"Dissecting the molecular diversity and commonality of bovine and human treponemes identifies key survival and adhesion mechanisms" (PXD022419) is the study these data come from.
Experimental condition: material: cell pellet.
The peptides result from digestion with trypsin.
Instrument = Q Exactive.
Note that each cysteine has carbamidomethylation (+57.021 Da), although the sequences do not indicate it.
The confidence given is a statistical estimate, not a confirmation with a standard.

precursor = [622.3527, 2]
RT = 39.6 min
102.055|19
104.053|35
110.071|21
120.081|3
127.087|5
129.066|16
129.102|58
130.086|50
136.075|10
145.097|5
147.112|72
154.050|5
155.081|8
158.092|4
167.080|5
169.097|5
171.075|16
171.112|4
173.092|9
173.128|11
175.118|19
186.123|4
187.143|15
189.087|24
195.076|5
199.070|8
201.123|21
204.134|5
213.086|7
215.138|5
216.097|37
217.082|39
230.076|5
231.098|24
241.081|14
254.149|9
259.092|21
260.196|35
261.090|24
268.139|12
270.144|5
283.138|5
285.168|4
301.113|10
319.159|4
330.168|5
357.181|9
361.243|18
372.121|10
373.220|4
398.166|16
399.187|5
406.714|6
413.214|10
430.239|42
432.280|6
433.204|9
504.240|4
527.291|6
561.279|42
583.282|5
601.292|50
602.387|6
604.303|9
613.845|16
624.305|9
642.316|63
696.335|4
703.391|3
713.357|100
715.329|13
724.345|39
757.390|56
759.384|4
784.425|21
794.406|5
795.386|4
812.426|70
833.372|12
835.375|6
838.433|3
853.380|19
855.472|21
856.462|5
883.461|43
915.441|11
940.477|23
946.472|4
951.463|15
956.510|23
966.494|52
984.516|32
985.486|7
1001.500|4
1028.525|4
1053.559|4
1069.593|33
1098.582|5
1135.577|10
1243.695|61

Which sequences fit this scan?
{"QRIEDAVATLK": "99%"}

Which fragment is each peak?
- y1, 147.11
- y2, 260.20
- y3, 361.24
- y4, 432.28
- y6, 602.39
- b2, 285.17
- b4, 527.29
- b5, 642.32
- b6, 713.36
- b6++, 357.18
- b7, 812.43
- b7++, 406.71
- b8, 883.46
- b9, 984.52
- y1-H2O, 129.10
- y1-NH3, 130.09
- b2-NH3, 268.14
- b5-H2O, 624.31
- b6-NH3, 696.34
- b7-H2O, 794.41
- b9-H2O, 966.49
- a7, 784.43
- a9, 956.51
- parent-NH3++, 613.85
- parent, 1243.70
- E immonium, 102.06
Apparently also in the isolation window: EEMEYMGPTR, 2+, precursor 621.76. Ions: y1 175.12, b2 259.09, y3 373.22, y4 430.24, y5 561.28, y6 724.35, y7 853.38